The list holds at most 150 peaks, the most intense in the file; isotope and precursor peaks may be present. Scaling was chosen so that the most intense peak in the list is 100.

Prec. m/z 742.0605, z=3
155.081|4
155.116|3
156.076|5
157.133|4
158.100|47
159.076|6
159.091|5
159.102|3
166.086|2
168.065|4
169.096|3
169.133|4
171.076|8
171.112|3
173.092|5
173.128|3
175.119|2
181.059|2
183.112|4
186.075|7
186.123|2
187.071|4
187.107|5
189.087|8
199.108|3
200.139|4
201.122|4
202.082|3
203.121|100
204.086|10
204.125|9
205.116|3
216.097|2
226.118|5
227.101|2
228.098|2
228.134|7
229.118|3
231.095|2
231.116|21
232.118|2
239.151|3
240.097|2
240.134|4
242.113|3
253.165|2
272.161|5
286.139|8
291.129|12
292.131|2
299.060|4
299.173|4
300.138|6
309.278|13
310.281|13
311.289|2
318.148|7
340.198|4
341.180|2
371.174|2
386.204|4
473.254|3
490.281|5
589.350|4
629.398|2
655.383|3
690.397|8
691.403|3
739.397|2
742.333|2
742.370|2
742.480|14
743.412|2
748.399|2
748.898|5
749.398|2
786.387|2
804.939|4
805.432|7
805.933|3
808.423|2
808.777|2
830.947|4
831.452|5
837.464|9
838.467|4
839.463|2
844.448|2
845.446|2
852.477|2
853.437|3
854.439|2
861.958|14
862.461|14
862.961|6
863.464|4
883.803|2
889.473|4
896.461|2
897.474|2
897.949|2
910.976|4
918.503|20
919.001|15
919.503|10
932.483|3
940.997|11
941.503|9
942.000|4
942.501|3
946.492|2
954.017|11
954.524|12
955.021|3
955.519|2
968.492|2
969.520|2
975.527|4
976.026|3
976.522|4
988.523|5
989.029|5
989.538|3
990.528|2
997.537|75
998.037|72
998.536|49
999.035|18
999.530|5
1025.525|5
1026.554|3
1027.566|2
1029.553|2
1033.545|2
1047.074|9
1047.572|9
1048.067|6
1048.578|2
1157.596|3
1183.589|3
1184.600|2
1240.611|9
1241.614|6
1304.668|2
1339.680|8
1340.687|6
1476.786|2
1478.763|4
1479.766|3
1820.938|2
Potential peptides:
1) MVSALNIRVGGTGMFTVRMAL - confident
Intensity explained: 63% | Bonds covered: 16 of 20 | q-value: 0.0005 | Protein's organism: Homo sapiens | Measured neutral mass: 2223.160 Da | Residues the ladder does not order: G11-T12, R18-L21
Interpreted peaks:
mz,ion
159.076,internal-SA
169.096,internal-VS-18
173.128,internal-TV-28
183.112,internal-TV-18
187.107,internal-VS
200.139,internal-LN-28
201.122,internal-TV
203.121,a2
204.125,a2+i
216.097,internal-GGT
228.134,internal-LN
231.116,b2
232.118,b2+i
272.161,internal-SAL
299.173,internal-ALN
300.138,b3-18
318.148,b3
371.174,b4-18
386.204,internal-SALN
473.254,y4-17
490.281,y4
589.350,y5
690.397,y6
691.403,y6+i
739.397,y14-18^2
748.399,y14^2
804.939,y15^2
837.464,y7
838.467,y7+i
839.463,y7+2i
853.437,y16-17^2
861.958,y16^2
862.461,y16^2+i
862.961,y16^2+2i
863.464,y16^2+3i
918.503,y17^2
919.001,y17^2+i
919.503,y17^2+2i
954.017,y18^2
954.524,y18^2+i
955.021,y18^2+2i
955.519,y18^2+3i
968.492,y8
988.523,y19-18^2
989.029,y19-18^2+i
989.538,y19-18^2+2i
997.537,y19^2
998.037,y19^2+i
998.536,y19^2+2i
999.035,y19^2+3i
1025.525,y9
1047.074,y20^2
1047.572,y20^2+i
1048.067,y20^2+2i
1183.589,y11
1184.600,y11+i
1240.611,y12
1241.614,y12+i
1339.680,y13
1340.687,y13+i
1478.763,y14-17
1479.766,y14-17+i

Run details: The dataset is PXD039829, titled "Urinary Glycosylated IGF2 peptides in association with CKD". Sample origin: Homo sapiens. No protease digestion was performed before the peptides were measured.